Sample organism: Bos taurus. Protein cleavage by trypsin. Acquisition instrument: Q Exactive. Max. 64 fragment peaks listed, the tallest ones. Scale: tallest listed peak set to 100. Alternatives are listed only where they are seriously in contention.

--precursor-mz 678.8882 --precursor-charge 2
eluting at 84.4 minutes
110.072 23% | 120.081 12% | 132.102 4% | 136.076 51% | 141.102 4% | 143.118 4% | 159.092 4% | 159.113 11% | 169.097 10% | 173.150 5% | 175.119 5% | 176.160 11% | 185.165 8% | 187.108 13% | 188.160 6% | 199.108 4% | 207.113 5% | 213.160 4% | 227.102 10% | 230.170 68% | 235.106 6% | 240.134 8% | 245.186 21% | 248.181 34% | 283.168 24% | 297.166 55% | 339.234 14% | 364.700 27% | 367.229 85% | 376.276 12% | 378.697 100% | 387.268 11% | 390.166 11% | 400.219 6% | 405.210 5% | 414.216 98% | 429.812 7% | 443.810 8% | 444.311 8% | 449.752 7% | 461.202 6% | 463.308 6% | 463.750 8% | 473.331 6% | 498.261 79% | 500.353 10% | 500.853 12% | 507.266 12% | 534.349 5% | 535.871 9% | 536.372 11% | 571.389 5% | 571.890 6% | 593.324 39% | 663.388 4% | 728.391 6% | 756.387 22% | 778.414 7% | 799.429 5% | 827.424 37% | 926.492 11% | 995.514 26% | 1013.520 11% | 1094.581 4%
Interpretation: (tmt)-HPEYAVSVLL
Probability: 0.99
Lower-ranked matches: -
Mods: a TMT 6/10/11-plex tag on the N-terminus | Formula: C61[13C]4H102N13[15N]O17 | Calculated mass: 1355.7652 Da | Precursor mass error: -2.5 ppm | Explained intensity: 62% | Bond coverage: 8 of 9 | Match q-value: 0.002 | Protein: Albumin (ALB, P02769)
Peak labels:
110.072 23% [imm H] | 120.081 12% [none] | 132.102 4% [y1] | 136.076 51% [imm Y] | 141.102 4% [none] | 143.118 4% [none] | 159.092 4% [none] | 159.113 11% [VS-28 internal] | 169.097 10% [VS-18 internal] | 173.150 5% [none] | 175.119 5% [none] | 176.160 11% [none] | 185.165 8% [VL-28 internal] | 187.108 13% [VS internal] | 188.160 6% [none] | 199.108 4% [PE-28 internal] | 207.113 5% [YA-28 internal] | 213.160 4% [VL internal] | 227.102 10% [PE internal] | 230.170 68% [whole tag] | 235.106 6% [YA internal] | 240.134 8% [none] | 245.186 21% [y2] | 248.181 34% [none] | 283.168 24% [none] | 297.166 55% [none] | 339.234 14% [a1] | 364.700 27% [none] | 367.229 85% [b1] | 376.276 12% [none] | 378.697 100% [none] | 387.268 11% [none] | 390.166 11% [PEY internal] | 400.219 6% [none] | 405.210 5% [b5-18^2] | 414.216 98% [b5^2] | 429.812 7% [none] | 443.810 8% [none] | 444.311 8% [none] | 449.752 7% [none] | 461.202 6% [PEYA internal] | 463.308 6% [none] | 463.750 8% [b6^2] | 473.331 6% [none] | 498.261 79% [b7-18^2] | 500.353 10% [none] | 500.853 12% [none] | 507.266 12% [b7^2] | 534.349 5% [none] | 535.871 9% [none] | 536.372 11% [none] | 571.389 5% [none] | 571.890 6% [none] | 593.324 39% [b3] | 663.388 4% [none] | 728.391 6% [a4] | 756.387 22% [b4] | 778.414 7% [none] | 799.429 5% [a5] | 827.424 37% [b5] | 926.492 11% [b6] | 995.514 26% [b7-18] | 1013.520 11% [b7] | 1094.581 4% [b8-18]